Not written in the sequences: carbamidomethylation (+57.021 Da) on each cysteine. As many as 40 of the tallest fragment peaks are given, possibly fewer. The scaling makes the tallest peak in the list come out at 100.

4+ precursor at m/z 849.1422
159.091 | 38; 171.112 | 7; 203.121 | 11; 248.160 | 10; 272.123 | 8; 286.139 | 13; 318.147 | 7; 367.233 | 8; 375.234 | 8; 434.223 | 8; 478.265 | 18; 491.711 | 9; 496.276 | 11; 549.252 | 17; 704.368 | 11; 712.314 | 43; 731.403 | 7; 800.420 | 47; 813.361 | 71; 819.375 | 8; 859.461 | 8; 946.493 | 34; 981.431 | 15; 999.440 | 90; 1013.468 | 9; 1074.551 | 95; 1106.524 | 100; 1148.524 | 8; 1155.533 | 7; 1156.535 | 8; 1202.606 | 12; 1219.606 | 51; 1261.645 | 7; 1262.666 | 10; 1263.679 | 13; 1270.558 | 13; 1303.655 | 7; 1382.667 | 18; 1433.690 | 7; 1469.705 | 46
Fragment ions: imm. W at 159.091 | b2 at 171.112 | y2 at 248.160 | internal N(deam)GV at 272.123 | b3 at 286.139 | y4 at 434.223 | y8-NH3++ at 491.711 | y5 at 549.252 | y6 at 712.314 | y7 at 813.361 | y8-H2O at 981.431 | y8 at 999.440 | b22++ at 1148.524 | y10 at 1155.533 | y10 13C at 1156.535 | b12 at 1261.645 | y11 at 1270.558
Peptide call: AVDAETAEKAFKQYANDN(deam)GVDGVWTYDDATK
Chance of being right: 55%
Other possibilities: AVDAETAEKAFKQYAN(deam)DNGVDGVWTYDDATK (prob. 10%); AVDAETAEKAFKQYANDNGVDGVWTYDDATK via the M+1 peak (prob. 5%)

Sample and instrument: Sample source (organism): Homo sapiens. Sample conditions: strain: HEK-293T; material: cells; genotype: transient overexpression of murine AIB1 exon 5 skipped isoform (AIB1∆5); time: 24 h after transfection; treatment: pull-down with anti-AIB1 antibody; extract: AIB1 immunoprecipitate. Proteins were subjected to digestion with trypsin. MS instrument: Orbitrap Fusion Lumos | fragmentation: HCD.